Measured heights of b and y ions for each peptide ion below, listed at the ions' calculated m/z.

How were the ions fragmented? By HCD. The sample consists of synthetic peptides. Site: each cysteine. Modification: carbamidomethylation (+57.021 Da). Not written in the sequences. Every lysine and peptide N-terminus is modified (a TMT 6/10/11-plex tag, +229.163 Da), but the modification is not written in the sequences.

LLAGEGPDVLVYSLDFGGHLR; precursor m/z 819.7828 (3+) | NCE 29
(1456.825, 2) (b12),
(1376.732, 16) (y12),
(1293.762, 18) (b11),
(1263.648, 44) (y11),
(1194.693, 39) (b10),
(1164.580, 100) (y10),
(1142.115, 2) (b20^2),
(1081.609, 53) (b9),
(1001.516, 63) (y9),
(982.541, 85) (b8),
(914.484, 26) (y8),
(801.400, 42) (y7),
(770.461, 34) (b6),
(713.440, 43) (b5),
(688.870, 3) (y12^2),
(686.373, 34) (y6),
(632.328, 5) (y11^2),
(584.397, 8) (b4),
(582.793, 11) (y10^2),
(539.305, 15) (y5),
(501.262, 5) (y9^2),
(482.283, 7) (y4),
(457.746, 3) (y8^2),
(456.338, 9) (b2),
(425.262, 3) (y3),
(343.690, 4) (y6^2),
(343.254, 6) (b1),
(288.203, 3) (y2),
(175.119, 7) (y1)

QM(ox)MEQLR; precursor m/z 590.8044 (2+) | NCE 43
(893.406, 5) (b5),
(765.347, 5) (b4),
(676.345, 17) (y5),
(636.305, 6) (b3),
(545.304, 8) (y4),
(505.264, 15) (b2),
(416.262, 32) (y3),
(358.229, 49) (b1),
(288.203, 29) (y2),
(175.119, 100) (y1)

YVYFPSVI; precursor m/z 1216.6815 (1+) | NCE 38
(986.518, 1) (b6),
(899.486, 1) (b5),
(802.434, 14) (b4),
(655.365, 69) (b3),
(562.324, 1) (y5),
(492.302, 96) (b2),
(415.255, 3) (y4),
(393.234, 100) (b1),
(231.170, 2) (y2)